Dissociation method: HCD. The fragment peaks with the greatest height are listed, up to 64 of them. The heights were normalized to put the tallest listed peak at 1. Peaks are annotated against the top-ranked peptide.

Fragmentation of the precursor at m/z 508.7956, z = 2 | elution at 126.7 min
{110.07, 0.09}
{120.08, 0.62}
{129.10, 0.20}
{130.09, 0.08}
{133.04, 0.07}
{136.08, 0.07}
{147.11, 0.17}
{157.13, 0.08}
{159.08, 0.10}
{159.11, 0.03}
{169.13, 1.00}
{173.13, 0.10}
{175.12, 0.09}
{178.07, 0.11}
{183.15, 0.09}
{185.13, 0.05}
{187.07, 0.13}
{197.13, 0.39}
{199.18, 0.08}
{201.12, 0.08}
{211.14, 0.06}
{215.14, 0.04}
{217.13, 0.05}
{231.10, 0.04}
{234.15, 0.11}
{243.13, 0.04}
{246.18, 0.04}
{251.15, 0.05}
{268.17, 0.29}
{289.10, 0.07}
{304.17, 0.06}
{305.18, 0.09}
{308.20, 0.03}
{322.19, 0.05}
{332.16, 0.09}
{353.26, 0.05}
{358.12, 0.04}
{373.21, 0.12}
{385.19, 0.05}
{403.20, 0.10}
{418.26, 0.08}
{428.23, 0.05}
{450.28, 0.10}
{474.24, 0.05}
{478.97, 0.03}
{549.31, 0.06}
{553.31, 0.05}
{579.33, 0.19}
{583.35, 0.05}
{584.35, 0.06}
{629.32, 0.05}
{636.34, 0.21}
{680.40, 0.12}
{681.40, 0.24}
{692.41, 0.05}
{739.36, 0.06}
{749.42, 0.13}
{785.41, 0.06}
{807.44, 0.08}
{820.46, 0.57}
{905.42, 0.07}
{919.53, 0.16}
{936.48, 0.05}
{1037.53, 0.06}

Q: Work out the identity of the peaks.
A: a2 = 169.13, y8 = 820.46, b2 = 197.13, b3 = 268.17, y6 = 636.34, y1-H2O = 129.10, y1 = 147.11, y9 = 919.53, y7 = 749.42, y2 = 234.15, AISM internal = 403.20, IS-CO internal = 173.13, AS internal = 159.08, y3 = 305.18, ISM internal = 332.16, y1-NH3 = 130.09, AI-CO internal = 157.13, y4 = 418.26, IS internal = 201.12, y5 = 549.31, AI internal = 185.13

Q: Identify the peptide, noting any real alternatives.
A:
#1 PVAISMLASK, 99%

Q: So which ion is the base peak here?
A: Ion a2 is the peak at m/z 169.13: the first 2 residues (PV), charge 1+, minus CO.

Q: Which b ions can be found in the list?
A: b2 and b3.

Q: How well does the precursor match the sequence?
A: The error is +3.0 ppm, given a calculated m/z of 508.7941.

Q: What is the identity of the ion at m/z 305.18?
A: The peak at m/z 305.18 belongs to y3, i.e. the last 3 residues (ASK), charge 1+.